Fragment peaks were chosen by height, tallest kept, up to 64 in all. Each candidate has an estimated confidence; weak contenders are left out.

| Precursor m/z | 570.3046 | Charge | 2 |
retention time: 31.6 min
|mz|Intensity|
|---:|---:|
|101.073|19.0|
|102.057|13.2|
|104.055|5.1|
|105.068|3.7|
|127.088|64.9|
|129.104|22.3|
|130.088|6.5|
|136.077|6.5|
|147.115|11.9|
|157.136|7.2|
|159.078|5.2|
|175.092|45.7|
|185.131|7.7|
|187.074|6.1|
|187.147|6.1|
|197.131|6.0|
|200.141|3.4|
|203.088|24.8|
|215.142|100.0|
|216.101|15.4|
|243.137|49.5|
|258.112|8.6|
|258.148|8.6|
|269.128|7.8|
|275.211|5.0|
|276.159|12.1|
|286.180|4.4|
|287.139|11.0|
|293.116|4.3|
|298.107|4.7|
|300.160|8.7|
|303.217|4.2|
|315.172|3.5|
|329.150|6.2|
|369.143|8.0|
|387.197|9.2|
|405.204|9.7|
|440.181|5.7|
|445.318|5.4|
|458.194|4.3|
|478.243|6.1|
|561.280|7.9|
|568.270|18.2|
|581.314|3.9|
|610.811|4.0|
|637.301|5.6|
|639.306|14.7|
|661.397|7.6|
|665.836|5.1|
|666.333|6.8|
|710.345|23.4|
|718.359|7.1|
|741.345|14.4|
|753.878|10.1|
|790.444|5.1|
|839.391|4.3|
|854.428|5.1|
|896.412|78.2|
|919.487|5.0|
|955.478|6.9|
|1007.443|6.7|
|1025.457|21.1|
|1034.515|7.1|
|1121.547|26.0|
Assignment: LATIC(+57.02)YDRK, probability 0.90
PTMs: carbamidomethylation on C5 | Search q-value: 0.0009 | From protein: Uncharacterized protein (RAK27_03015, A0AAW9JY48) | Residues: 230-238 | Protein's organism: Carnobacterium maltaromaticum | Order not shown by the fragments: L1-A2, Y6-D7
Fragment assignments: y1-H2O at 129.10 | y1-NH3 at 130.09 | imm(Y) at 136.08 | y1 at 147.12 | a2 at 157.14 | b2 at 185.13 | b3 at 286.18 | y2 at 303.22 | y7 2+ at 478.24 | y4 at 581.31 | y5 at 741.35 | y6 at 854.43 | y7 at 955.48
Further peaks fit a co-eluting peptide: AMASQVSDEESEGLKK, 3+, precursor 570.28. Ions: b2 at 203.09 | y2 at 275.21 | y4 at 445.32 | y6 at 661.40 | y7 at 790.44 | y8 at 919.49 | y9 at 1034.52 | y10 at 1121.55

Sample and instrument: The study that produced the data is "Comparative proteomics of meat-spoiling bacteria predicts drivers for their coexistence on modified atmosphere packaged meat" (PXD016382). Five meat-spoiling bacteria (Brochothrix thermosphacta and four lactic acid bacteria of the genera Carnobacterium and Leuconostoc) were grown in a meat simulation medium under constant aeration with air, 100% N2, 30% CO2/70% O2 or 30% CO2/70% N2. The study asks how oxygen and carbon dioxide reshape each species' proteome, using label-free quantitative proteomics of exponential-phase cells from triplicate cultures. Experimental condition: material: bacterial cells; medium: meat simulation medium; time: exponential growth phase. Proteins were digested with trypsin. MS2 spectra: HCD, acquired on Q Exactive HF-X.